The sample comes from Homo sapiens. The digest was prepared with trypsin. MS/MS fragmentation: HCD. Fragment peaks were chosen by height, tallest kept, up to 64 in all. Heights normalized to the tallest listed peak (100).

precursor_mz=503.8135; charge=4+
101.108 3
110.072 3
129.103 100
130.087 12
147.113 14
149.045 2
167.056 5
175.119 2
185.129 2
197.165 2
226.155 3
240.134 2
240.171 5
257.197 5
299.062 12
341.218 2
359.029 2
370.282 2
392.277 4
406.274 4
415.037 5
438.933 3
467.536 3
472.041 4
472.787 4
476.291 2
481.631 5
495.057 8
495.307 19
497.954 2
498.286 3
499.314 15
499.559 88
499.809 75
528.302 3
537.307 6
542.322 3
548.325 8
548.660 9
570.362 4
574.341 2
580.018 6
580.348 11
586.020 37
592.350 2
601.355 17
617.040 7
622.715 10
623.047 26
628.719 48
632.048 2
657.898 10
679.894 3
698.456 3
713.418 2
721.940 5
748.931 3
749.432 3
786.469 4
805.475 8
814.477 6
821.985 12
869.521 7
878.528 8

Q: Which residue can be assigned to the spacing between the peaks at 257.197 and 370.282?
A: The spacing comes out at 113.085. That corresponds to leucine or isoleucine (L/I), residue mass 113.084.

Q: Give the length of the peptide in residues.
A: Peptide length = 16 residues.

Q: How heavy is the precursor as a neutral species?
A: 2011.225 Da, found by subtracting 1.00728 from the m/z and multiplying the difference by 4.

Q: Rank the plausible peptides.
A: KKIAEKIKEKERQQKK
Est. probability: 99%

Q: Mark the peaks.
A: 129.103 b2++, 499.559 parent-NH3++++, 499.809 parent-NH3++++ iso1, 628.719 y15+++, 586.020 y14+++, 601.355 y9++, 499.314 parent-H2O++++, 147.113 y1, 130.087 y1-NH3, 821.985 y13++, 580.348 b14+++ iso1, 622.715 b15+++, 657.898 y10++, 548.660 y13+++ iso1, 878.528 y14++, 548.325 y13+++, 869.521 b14++, 537.307 y8++, 580.018 b14+++, 240.171 b2-NH3, 721.940 y11++, 257.197 b2, 481.631 y11+++, 570.362 b5, 472.787 y7++, 406.274 b7++, 786.469 y12++, 698.456 b6, 528.302 y8-H2O++, 101.108 a1, 438.933 y10+++, 592.350 y9-H2O++, 370.282 b3, 341.218 b6-NH3++, 185.129 IA internal